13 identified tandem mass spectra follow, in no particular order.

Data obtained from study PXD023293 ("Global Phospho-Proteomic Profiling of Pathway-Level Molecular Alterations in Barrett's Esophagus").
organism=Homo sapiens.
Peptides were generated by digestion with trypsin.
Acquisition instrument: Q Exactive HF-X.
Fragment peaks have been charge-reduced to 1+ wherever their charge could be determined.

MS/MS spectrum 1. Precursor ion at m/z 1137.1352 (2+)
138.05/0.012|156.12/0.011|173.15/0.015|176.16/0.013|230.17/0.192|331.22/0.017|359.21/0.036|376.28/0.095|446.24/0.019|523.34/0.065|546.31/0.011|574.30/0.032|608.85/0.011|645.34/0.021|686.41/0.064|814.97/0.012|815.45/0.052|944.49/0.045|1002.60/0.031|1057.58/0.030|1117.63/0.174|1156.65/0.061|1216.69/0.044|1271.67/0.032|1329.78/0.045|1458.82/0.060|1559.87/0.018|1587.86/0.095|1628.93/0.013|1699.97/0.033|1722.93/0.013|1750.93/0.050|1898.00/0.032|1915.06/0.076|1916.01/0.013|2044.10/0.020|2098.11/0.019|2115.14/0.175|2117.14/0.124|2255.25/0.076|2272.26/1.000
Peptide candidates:
1) (+229.16)-ESQAK(+229.16)DVIEEYFK(+229.16) [0.99]
Formula: C95[13C]12H168N19[15N]3O31 | Taxon: Homo sapiens | Precursor neutral mass: 2272.256 Da
What each peak is: y(1) = 376.28 | y(2) = 523.34 | y(3) = 686.41 | y(4) = 815.45 | y(5) = 944.49 | y(6) = 1057.58 | y(7) = 1156.65 | y(8) = 1271.67 | y(9) = 1628.93 | y(9)²⁺ = 814.97 | y(10) = 1699.97 | y(12) = 1915.06 | b(1) = 359.21 | b(2) = 446.24 | b(3) = 574.30 | b(4) = 645.34 | b(5) = 1002.60 | b(6) = 1117.63 | b(7) = 1216.69 | b(7)²⁺ = 608.85 | b(8) = 1329.78 | b(9) = 1458.82 | b(10) = 1587.86 | b(11) = 1750.93 | b(12) = 1898.00 | a(1) = 331.22 | a(3) = 546.31 | a(10) = 1559.87 | a(11) = 1722.93 | tag ion = 230.17

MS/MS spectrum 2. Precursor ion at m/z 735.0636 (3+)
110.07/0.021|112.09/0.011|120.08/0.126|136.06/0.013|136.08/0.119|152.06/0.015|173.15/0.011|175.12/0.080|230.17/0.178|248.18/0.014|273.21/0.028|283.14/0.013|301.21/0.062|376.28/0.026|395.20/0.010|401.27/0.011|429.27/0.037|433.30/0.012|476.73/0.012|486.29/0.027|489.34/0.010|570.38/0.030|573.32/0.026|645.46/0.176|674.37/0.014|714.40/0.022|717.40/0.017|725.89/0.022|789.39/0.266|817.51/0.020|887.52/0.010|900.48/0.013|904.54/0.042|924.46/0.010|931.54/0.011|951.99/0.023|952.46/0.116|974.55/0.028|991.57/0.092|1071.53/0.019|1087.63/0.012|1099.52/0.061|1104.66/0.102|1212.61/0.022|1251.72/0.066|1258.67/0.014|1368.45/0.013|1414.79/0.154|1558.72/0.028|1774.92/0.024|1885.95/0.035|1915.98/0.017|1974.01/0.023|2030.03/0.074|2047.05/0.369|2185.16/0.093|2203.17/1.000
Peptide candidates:
1) (+229.16)-AQGSTDYFLSSGDK(+229.16)IR [0.99]
Formula: C91[13C]8H157N23[15N]2O31 | Taxon: Homo sapiens | Precursor neutral mass: 2202.169 Da
What each peak is: y(1) = 175.12 | y(3) = 645.46 | y(5) = 817.51 | y(6) = 904.54 | y(7) = 991.57 | y(8) = 1104.66 | y(9) = 1251.72 | y(10) = 1414.79 | y(14) = 1774.92 | y(15)²⁺ = 951.99 | b(1) = 301.21 | b(2) = 429.27 | b(3) = 486.29 | b(4) = 573.32 | b(5) = 674.37 | b(6) = 789.39 | b(7) = 952.46 | b(8) = 1099.52 | b(9) = 1212.61 | b(13) = 1558.72 | b(14) = 1915.98 | y(6)-NH3 = 887.52 | y(7)-NH3 = 974.55 | y(8)-NH3 = 1087.63 | y(15)-NH3 = 1885.95 | a(1) = 273.21 | a(2) = 401.27 | a(7) = 924.46 | a(8) = 1071.53 | parent = 2203.17 | imm R-NH3 = 112.09 | imm F = 120.08 | imm Y = 136.08 | tag ion = 230.17

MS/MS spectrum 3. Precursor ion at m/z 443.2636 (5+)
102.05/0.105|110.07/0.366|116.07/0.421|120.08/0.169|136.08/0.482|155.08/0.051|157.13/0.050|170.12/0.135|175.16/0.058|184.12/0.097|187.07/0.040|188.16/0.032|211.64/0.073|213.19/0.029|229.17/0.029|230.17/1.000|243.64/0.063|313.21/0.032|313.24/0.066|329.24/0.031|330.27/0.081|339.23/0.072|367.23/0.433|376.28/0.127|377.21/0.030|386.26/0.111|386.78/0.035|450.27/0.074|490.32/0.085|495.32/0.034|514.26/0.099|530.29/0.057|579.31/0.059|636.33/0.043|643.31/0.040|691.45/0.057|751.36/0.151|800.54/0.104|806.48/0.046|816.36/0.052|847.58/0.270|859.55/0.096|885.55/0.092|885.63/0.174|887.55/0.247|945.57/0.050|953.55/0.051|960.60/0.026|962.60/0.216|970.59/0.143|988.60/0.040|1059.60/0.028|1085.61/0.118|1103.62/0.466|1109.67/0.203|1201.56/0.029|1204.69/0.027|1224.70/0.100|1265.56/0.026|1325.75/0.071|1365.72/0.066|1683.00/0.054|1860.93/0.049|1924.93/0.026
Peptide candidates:
1) (+229.16)-HYK(+229.16)TDFDK(+229.16)NK(+229.16) [0.99]
Formula: C90[13C]16H166N20[15N]4O26 | Taxon: Homo sapiens | Precursor neutral mass: 2211.282 Da
What each peak is: y(1) = 376.28 | y(2) = 490.32 | y(3) = 847.58 | y(4) = 962.60 | y(5) = 1109.67 | y(6) = 1224.70 | y(7) = 1325.75 | y(8) = 1683.00 | b(1) = 367.23 | b(1)²⁺ = 184.12 | b(2) = 530.29 | b(3) = 887.55 | b(4) = 988.60 | b(5) = 1103.62 | b(7) = 1365.72 | y(4)-NH3 = 945.57 | b(4)-H2O = 970.59 | b(5)-H2O = 1085.61 | a(1) = 339.23 | a(3) = 859.55 | a(4) = 960.60 | imm H = 110.07 | imm F = 120.08 | imm Y = 136.08 | tag ion = 230.17

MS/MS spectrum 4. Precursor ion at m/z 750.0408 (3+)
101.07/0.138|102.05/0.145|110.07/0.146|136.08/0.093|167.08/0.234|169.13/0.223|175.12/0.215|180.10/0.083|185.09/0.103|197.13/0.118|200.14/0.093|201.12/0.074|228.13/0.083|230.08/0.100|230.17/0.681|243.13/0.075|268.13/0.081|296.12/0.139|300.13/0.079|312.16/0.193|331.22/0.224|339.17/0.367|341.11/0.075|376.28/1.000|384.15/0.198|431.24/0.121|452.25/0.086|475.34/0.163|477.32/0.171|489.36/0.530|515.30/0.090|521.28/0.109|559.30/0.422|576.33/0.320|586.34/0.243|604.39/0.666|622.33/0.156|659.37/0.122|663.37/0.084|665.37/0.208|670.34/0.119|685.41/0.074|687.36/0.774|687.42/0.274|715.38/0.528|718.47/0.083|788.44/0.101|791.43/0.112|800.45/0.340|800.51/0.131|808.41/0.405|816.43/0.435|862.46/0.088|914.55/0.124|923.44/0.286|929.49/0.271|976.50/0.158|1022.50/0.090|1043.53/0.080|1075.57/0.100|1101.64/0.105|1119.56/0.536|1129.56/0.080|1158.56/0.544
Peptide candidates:
1) (+229.16)-TPSAETPSEPVDWTFAQR [0.99]
Formula: C97[13C]4H151N24[15N]O33 | Taxon: Homo sapiens | Precursor neutral mass: 2247.101 Da
What each peak is: y(1) = 175.12 | y(4) = 521.28 | y(5) = 622.33 | y(6) = 808.41 | y(7) = 923.44 | y(8) = 1022.50 | y(9) = 1119.56 | b(1) = 331.22 | b(3) = 515.30 | b(4) = 586.34 | b(5) = 715.38 | b(6) = 816.43 | b(9) = 1129.56 | a(6) = 788.44 | internal PVD = 312.16 | imm Q = 101.07 | imm E = 102.05 | tag ion = 230.17

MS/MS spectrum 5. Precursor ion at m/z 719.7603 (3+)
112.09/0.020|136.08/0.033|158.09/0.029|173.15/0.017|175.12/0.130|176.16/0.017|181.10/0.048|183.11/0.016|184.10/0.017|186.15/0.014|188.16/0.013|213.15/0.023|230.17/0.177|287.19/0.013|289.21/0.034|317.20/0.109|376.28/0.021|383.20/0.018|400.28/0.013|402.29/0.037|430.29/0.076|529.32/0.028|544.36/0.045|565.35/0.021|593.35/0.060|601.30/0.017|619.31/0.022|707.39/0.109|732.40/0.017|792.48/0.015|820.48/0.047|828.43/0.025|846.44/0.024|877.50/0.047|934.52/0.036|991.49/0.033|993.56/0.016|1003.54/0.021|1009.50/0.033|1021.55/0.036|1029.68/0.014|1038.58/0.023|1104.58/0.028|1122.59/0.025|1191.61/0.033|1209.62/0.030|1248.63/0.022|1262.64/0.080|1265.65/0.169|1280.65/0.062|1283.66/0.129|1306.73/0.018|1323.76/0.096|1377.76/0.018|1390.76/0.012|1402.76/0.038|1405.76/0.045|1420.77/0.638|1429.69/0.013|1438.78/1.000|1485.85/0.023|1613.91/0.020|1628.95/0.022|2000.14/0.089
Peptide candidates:
1) (+229.16)-GIEPTGNMVK(+229.16)QPAK(+229.16) [0.90]
Formula: C87[13C]12H168N21[15N]3O26S | Taxon: Homo sapiens | Precursor neutral mass: 2156.259 Da
What each peak is: y(1) = 376.28 | y(3) = 544.36 | y(5) = 1029.68 | y(11) = 1628.95 | b(1) = 287.19 | b(2) = 400.28 | b(3) = 529.32 | b(10) = 1485.85 | b(11) = 1613.91 | y(2)-NH3 = 430.29 | tag ion = 230.17

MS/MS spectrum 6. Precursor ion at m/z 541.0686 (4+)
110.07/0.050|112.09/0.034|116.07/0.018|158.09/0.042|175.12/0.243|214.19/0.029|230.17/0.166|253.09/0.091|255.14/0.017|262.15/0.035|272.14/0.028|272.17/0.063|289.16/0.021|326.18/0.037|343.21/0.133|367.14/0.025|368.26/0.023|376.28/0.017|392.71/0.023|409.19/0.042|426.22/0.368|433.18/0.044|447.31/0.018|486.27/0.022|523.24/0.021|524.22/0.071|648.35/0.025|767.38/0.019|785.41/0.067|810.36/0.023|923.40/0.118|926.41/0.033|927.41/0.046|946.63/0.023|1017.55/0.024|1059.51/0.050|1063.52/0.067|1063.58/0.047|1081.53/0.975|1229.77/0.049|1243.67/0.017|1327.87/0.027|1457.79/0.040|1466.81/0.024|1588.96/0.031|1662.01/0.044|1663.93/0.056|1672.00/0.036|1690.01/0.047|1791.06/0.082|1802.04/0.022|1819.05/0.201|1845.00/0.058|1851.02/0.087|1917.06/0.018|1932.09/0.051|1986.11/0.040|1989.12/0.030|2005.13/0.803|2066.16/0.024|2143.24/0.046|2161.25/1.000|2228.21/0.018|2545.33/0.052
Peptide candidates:
1) (+229.16)-SAK(+229.16)K(+229.16)PQSSSTEPAR [0.85]
Formula: C84[13C]12H164N23[15N]3O29 | Taxon: Homo sapiens | Precursor neutral mass: 2160.245 Da
What each peak is: y(1) = 175.12 | y(3) = 343.21 | y(10) = 1059.51 | b(4)³⁺ = 368.26 | b(6) = 1327.87 | b(9) = 1588.96 | b(10) = 1690.01 | b(11) = 1819.05 | y(1)-NH3 = 158.09 | y(3)-NH3 = 326.18 | b(10)-H2O = 1672.00 | b(11)-NH3 = 1802.04 | a(10) = 1662.01 | a(11) = 1791.06 | parent = 2161.25 | imm R-NH3 = 112.09 | tag ion = 230.17

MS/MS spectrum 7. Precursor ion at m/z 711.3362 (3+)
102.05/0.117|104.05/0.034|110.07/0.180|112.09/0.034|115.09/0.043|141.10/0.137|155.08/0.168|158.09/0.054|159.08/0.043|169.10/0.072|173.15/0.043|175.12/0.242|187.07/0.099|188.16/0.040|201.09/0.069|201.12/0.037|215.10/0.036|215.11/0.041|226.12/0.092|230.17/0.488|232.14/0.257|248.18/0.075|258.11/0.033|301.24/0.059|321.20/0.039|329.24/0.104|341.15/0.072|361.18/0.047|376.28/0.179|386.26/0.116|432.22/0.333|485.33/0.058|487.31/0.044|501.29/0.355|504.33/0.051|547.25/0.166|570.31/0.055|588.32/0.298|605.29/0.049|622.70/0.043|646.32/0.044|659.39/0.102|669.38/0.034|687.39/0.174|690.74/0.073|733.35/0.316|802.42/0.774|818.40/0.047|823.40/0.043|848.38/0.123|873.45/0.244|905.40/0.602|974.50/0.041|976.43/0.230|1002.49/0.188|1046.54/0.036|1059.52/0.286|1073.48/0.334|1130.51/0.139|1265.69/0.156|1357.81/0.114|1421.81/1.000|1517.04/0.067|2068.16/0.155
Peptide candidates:
1) (+229.16)-VGDSVDAEGPAGDSVDAEGR [0.99]
Formula: C83[13C]4H139N24[15N]O37 | Taxon: Homo sapiens | Precursor neutral mass: 2130.987 Da
What each peak is: y(1) = 175.12 | y(2) = 232.14 | y(3) = 361.18 | y(4) = 432.22 | y(5) = 547.25 | y(6) = 646.32 | y(7) = 733.35 | y(8) = 848.38 | y(9) = 905.40 | y(10) = 976.43 | y(11) = 1073.48 | y(12) = 1130.51 | b(1) = 329.24 | b(2) = 386.26 | b(3) = 501.29 | b(4) = 588.32 | b(5) = 687.39 | b(6) = 802.42 | b(7) = 873.45 | b(8) = 1002.49 | b(9) = 1059.52 | y(1)-NH3 = 158.09 | y(2)-NH3 = 215.11 | b(4)-H2O = 570.31 | b(5)-H2O = 669.38 | a(1) = 301.24 | a(5) = 659.39 | a(8) = 974.50 | internal PA-CO = 141.10 | internal GP = 155.08 | internal DA-CO = 159.08 | internal PA = 169.10 | internal DA = 187.07 | internal AE = 201.09 | internal VD = 215.10 | internal GPA = 226.12 | internal AEG = 258.11 | internal PAGD = 341.15 | imm E = 102.05 | imm R-NH3 = 112.09 | tag ion = 230.17

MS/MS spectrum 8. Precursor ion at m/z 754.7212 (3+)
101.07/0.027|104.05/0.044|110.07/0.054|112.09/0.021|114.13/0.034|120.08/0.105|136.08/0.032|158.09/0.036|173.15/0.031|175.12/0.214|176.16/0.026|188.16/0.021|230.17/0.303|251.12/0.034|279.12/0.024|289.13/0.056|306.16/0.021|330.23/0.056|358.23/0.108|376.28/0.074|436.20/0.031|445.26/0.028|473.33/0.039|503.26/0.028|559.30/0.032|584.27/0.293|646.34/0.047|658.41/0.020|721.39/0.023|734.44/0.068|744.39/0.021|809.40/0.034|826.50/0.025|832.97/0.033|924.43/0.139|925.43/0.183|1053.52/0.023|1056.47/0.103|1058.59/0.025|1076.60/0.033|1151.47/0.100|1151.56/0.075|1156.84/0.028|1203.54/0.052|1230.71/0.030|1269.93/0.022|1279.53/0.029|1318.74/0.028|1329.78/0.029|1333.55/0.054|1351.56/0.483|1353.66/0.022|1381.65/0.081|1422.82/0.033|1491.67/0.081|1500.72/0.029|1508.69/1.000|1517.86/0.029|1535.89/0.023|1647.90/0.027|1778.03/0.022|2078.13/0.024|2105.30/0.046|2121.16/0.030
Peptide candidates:
1) (+229.16)-C(+57.02)EK(+229.16)C(+57.02)DTEFPNFK(+229.16) [0.90]
Formula: C91[13C]12H159N20[15N]3O29S2 | Taxon: Homo sapiens | Precursor neutral mass: 2261.142 Da
What each peak is: y(1) = 376.28 | y(4) = 734.44 | b(5) = 1151.56 | b(7) = 1381.65 | a(7) = 1353.66 | imm F = 120.08 | tag ion = 230.17

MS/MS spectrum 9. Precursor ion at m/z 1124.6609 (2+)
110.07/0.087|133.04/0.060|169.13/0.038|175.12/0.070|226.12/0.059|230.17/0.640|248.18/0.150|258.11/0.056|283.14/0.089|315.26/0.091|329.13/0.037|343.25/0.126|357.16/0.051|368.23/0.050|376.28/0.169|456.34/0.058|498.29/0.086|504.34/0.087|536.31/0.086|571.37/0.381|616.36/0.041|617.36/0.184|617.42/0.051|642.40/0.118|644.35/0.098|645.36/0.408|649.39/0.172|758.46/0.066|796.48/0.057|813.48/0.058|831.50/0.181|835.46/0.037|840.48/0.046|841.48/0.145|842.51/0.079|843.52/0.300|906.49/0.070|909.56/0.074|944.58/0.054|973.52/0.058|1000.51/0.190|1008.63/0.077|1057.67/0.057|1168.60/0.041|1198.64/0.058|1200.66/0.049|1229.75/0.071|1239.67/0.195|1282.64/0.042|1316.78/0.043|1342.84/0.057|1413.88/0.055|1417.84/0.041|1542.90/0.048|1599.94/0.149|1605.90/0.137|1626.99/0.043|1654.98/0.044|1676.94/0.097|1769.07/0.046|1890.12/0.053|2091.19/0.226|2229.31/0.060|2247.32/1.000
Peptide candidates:
1) (+229.16)-EK(+229.16)DILTAIAADLC(+57.02)K(+229.16) [0.99]
Formula: C91[13C]12H177N20[15N]3O29S | Taxon: Homo sapiens | Precursor neutral mass: 2247.307 Da
What each peak is: y(1) = 376.28 | y(2) = 536.31 | y(3) = 649.39 | y(5) = 835.46 | y(6) = 906.49 | y(11) = 1417.84 | y(13) = 1890.12 | b(3) = 831.50 | b(4) = 944.58 | b(5) = 1057.67 | b(7) = 1229.75 | b(8) = 1342.84 | b(9) = 1413.88 | b(11) = 1599.94 | b(3)-H2O = 813.48 | imm C(cam) = 133.04 | tag ion = 230.17

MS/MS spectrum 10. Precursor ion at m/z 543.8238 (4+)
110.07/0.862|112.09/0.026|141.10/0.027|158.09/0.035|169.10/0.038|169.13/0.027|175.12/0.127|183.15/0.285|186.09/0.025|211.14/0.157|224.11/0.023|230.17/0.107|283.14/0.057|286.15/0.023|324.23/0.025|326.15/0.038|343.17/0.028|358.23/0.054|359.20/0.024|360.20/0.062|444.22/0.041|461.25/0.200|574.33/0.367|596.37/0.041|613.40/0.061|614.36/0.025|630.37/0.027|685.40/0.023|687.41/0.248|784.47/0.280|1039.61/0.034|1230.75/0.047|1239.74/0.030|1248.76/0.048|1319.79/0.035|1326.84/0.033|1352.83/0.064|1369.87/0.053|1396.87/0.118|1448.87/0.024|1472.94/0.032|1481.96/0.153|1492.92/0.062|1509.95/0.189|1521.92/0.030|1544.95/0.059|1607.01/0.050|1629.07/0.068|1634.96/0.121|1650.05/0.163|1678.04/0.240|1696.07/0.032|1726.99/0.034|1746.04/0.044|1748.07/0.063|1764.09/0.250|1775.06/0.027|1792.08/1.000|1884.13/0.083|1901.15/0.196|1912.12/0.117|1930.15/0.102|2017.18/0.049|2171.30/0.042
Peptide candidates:
1) (+229.16)-K(+229.16)TTTLSGTAPAAGVVPSR [0.90]
Formula: C89[13C]8H168N24[15N]2O29 | Taxon: Homo sapiens | Precursor neutral mass: 2171.266 Da
What each peak is: y(1) = 175.12 | y(3) = 359.20 | y(6) = 614.36 | y(7) = 685.40 | b(8) = 1248.76 | b(9) = 1319.79 | y(1)-NH3 = 158.09 | b(8)-H2O = 1230.75 | imm R-NH3 = 112.09 | tag ion = 230.17

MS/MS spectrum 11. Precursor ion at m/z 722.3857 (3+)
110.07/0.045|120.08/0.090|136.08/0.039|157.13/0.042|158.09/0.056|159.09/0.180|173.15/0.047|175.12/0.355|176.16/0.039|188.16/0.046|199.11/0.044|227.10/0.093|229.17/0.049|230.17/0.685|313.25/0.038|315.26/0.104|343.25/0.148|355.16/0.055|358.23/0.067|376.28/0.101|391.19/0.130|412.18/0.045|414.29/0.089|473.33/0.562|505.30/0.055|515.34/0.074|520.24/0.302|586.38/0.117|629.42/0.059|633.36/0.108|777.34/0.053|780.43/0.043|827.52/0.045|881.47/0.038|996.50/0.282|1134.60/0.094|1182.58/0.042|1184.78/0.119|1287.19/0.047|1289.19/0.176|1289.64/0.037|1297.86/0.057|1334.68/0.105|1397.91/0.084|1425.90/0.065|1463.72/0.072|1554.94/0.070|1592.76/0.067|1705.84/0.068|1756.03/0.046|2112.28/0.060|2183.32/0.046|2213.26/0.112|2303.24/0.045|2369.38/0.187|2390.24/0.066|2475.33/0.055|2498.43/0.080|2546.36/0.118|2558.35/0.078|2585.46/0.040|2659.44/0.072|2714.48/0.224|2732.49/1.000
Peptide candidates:
1) (+229.16)-QFQFTDWPEQGVPK(+229.16) [0.99]
Formula: C96[13C]8H151N21[15N]2O27 | Precursor neutral mass: 2164.135 Da
What each peak is: y(1) = 376.28 | y(2) = 473.33 | y(4) = 629.42 | b(1) = 358.23 | b(2) = 505.30 | b(3) = 633.36 | b(4) = 780.43 | b(5) = 881.47 | b(6) = 996.50 | b(7) = 1182.58 | internal PEQ = 355.16 | internal PEQG = 412.18 | imm F = 120.08 | imm W = 159.09 | tag ion = 230.17

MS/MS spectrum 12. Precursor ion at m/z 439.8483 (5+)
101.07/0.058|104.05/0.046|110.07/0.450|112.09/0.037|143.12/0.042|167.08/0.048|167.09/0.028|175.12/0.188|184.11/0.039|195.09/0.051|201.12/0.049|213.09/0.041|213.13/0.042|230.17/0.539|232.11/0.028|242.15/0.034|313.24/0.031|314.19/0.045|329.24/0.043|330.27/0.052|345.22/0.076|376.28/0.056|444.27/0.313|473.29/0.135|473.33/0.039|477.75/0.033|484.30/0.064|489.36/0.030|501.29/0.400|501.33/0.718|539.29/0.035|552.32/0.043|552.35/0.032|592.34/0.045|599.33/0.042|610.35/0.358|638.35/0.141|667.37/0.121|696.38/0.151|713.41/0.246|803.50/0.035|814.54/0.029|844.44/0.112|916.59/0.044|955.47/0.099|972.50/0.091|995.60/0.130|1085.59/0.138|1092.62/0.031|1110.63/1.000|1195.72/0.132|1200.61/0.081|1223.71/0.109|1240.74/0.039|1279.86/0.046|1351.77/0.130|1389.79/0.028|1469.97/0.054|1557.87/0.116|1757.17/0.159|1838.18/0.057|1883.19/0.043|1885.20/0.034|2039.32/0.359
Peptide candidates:
1) (+229.16)-VDGHK(+229.16)DIQMPDGIRR [0.99]
Formula: C88[13C]8H161N27[15N]2O27S | Taxon: Homo sapiens | Precursor neutral mass: 2194.205 Da
What each peak is: y(1) = 175.12 | y(4) = 501.33 | y(6) = 713.41 | y(7) = 844.44 | y(8) = 972.50 | y(9) = 1085.59 | y(10) = 1200.61 | y(11) = 1557.87 | b(1) = 329.24 | b(2) = 444.27 | b(3) = 501.29 | b(4) = 638.35 | b(5) = 995.60 | b(6) = 1110.63 | b(7) = 1223.71 | b(8) = 1351.77 | y(2)-NH3 = 314.19 | y(4)-NH3 = 484.30 | y(5)-NH3 = 599.33 | y(6)-NH3 = 696.38 | y(8)-NH3 = 955.47 | y(8)-H2O²⁺ = 477.75 | b(6)-H2O = 1092.62 | a(3) = 473.29 | a(4) = 610.35 | a(7) = 1195.72 | internal GH-CO = 167.09 | internal GH = 195.09 | internal PD = 213.09 | internal IQ = 242.15 | internal PDGIR = 539.29 | internal GHK(+229.16) = 552.35 | internal DGHK(+229.16) = 667.37 | imm Q = 101.07 | imm M = 104.05 | imm H = 110.07 | imm R-NH3 = 112.09 | tag ion = 230.17

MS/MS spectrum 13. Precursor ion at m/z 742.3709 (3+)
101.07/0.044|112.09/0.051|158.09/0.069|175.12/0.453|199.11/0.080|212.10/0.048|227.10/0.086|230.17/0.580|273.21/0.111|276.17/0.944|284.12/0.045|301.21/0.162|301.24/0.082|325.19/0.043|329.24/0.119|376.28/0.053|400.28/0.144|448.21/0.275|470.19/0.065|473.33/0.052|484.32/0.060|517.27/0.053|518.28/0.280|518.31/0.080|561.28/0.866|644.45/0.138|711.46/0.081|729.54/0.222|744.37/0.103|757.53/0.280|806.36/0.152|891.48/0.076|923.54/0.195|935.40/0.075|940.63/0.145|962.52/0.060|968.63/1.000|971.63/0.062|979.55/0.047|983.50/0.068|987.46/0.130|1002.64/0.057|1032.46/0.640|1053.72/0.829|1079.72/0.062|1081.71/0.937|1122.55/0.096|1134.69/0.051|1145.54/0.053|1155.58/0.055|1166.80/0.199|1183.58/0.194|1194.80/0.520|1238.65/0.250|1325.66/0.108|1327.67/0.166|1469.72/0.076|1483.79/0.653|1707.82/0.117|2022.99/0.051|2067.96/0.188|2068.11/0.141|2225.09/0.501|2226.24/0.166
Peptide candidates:
1) (+229.16)-SSNPEQDVC(+57.02)SAFRPFVR [0.90]
Formula: C93[13C]4H150N27[15N]O30S | Taxon: Homo sapiens | Precursor neutral mass: 2224.091 Da
What each peak is: y(1) = 175.12 | y(4) = 518.31 | y(8) = 979.55 | y(10) = 1238.65 | b(3) = 518.28 | b(5) = 744.37 | b(7) = 987.46 | y(1)-NH3 = 158.09 | y(8)-NH3 = 962.52 | y(9)-NH3 = 1122.55 | parent = 2225.09 | imm Q = 101.07 | imm R-NH3 = 112.09 | tag ion = 230.17